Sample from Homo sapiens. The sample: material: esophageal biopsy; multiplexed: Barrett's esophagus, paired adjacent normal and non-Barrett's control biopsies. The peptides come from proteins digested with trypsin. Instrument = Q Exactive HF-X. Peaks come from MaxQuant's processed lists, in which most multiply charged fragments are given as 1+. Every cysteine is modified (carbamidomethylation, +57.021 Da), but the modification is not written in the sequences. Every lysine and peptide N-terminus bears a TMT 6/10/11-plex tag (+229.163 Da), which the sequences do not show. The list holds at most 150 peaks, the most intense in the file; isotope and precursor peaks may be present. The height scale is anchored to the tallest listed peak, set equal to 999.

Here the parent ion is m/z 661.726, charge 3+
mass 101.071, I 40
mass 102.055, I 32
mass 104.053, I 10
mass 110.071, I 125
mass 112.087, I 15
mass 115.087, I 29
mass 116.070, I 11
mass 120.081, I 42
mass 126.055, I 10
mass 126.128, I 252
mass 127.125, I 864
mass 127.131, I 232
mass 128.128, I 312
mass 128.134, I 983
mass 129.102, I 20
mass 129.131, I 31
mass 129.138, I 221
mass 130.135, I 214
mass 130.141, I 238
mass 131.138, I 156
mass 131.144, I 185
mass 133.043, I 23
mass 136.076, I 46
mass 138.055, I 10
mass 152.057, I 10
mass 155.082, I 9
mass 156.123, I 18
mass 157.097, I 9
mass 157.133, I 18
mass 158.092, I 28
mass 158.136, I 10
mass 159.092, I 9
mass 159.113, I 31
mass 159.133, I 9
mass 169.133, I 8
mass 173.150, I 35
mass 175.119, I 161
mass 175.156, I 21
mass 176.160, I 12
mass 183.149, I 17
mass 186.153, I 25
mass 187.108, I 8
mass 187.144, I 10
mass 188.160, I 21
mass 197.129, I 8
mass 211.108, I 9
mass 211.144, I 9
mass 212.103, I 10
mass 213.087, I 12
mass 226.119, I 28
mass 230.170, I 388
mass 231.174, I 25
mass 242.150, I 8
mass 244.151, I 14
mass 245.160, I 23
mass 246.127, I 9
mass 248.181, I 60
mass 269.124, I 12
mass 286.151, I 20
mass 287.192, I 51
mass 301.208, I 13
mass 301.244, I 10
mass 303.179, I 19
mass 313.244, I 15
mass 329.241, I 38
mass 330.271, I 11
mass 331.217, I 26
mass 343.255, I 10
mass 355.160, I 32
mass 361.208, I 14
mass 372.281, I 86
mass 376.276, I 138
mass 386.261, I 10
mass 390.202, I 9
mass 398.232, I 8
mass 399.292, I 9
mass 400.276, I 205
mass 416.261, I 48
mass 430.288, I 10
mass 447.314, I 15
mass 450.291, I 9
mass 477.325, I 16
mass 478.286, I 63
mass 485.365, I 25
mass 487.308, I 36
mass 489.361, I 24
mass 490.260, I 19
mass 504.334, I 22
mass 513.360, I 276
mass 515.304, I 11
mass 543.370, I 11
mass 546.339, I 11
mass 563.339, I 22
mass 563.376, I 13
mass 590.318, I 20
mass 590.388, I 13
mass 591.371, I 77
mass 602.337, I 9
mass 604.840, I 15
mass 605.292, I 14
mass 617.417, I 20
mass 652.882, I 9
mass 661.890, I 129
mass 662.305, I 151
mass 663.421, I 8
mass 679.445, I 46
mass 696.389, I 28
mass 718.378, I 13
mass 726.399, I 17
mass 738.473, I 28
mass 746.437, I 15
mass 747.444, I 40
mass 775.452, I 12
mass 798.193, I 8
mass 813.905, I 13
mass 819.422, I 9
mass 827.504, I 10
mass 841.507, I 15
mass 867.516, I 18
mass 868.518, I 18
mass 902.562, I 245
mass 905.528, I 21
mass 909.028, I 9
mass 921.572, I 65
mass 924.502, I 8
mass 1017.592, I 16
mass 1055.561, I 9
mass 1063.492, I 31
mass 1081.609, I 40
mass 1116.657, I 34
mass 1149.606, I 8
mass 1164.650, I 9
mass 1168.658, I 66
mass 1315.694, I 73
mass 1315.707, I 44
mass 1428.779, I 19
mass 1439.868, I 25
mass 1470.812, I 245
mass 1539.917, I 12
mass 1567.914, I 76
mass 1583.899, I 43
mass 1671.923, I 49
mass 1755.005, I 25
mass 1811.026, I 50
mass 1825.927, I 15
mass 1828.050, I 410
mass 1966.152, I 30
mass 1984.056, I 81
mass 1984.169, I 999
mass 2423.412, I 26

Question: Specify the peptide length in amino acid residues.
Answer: The peptide has 13 residues.

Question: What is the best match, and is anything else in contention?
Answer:
#1 GILPQEVDKEIQR [very high, 99%]

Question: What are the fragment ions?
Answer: 101.071 is imm(Q); 102.055 is imm(E); 112.087 is imm(R-NH3); 126.128 is tag reporter; 127.125 is tag reporter; 127.131 is tag reporter; 128.128 is tag reporter; 128.134 is tag reporter; 129.131 is tag reporter; 129.138 is tag reporter; 130.135 is tag reporter; 130.141 is tag reporter; 131.138 is tag reporter; 131.144 is tag reporter; 158.092 is y1-NH3; 175.119 is y1; 230.170 is intact tag; 231.174 is intact tag 13C; 286.151 is y2-NH3; 287.192 is b1; 303.179 is y2; 355.160 is internal-PQE; 372.281 is a2; 400.276 is b2; 416.261 is y3; 485.365 is a3; 513.360 is b3; 602.337 is internal-DKE; 738.473 is b5; 775.452 is b10-H2O^2; 867.516 is b6; 868.518 is b6 13C; 902.562 is y5; 1017.592 is y6; 1081.609 is b8; 1116.657 is y7; 1470.812 is y10; 1539.917 is a10; 1567.914 is b10; 1583.899 is y11